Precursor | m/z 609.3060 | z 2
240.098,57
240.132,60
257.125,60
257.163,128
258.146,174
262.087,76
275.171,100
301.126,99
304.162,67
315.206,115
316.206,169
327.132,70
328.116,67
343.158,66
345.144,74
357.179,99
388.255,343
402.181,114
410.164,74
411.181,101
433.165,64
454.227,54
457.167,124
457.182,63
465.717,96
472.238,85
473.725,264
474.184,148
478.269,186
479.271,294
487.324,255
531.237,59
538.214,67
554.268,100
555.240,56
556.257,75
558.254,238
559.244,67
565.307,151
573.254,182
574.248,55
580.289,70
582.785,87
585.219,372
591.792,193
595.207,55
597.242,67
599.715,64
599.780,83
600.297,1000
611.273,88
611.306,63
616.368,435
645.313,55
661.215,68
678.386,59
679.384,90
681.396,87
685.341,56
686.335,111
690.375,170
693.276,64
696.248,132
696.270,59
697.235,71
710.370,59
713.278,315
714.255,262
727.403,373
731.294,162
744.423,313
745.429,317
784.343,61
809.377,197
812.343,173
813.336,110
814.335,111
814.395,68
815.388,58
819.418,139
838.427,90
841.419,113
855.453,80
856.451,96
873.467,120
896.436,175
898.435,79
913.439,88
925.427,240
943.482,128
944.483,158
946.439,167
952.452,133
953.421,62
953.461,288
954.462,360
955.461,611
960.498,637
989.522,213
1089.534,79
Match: QESEQEVIQK - 99%
Modified residues: none; Error: +3.2 ppm; Backbone bonds with an ion: 8 of 9; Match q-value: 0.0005; Observed mass: 1216.597 Da; Residues the ladder does not order: Q9-K10
Matched peaks: b_2-H2O+ 240.098 | y_2-H2O+ 257.163 | y_2-NH3+ 258.146 | y_2+ 275.171 | b_3-H2O+ 327.132 | b_3-NH3+ 328.116 | b_3+ 345.144 | internal-QEV 357.179 | y_3+ 388.255 | y_8-NH3++ 472.238 | b_4+ 474.184 | y_4+ 487.324 | b_5-NH3+ 585.219 | prec-H2O++ 600.297 | y_5+ 616.368 | b_6-H2O+ 713.278 | b_6-NH3+ 714.255 | y_6-NH3+ 727.403 | b_6+ 731.294 | y_6+ 744.423 | b_7-H2O+ 812.343 | b_7-NH3+ 813.336 | b_7-NH3+ isotope 814.335 | y_7-H2O+ 855.453 | y_7-NH3+ 856.451 | y_7+ 873.467 | b_8-H2O+ 925.427 | y_8-NH3+ 943.482 | y_8+ 960.498 | y_9+ 1089.534

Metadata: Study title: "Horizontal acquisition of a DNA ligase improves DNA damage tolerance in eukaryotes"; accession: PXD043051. Sample species: Adineta vaga. Recorded for this sample: material: whole animal soluble protein extract. Cleaved with trypsin. Mass spectrometer: timsTOF Pro.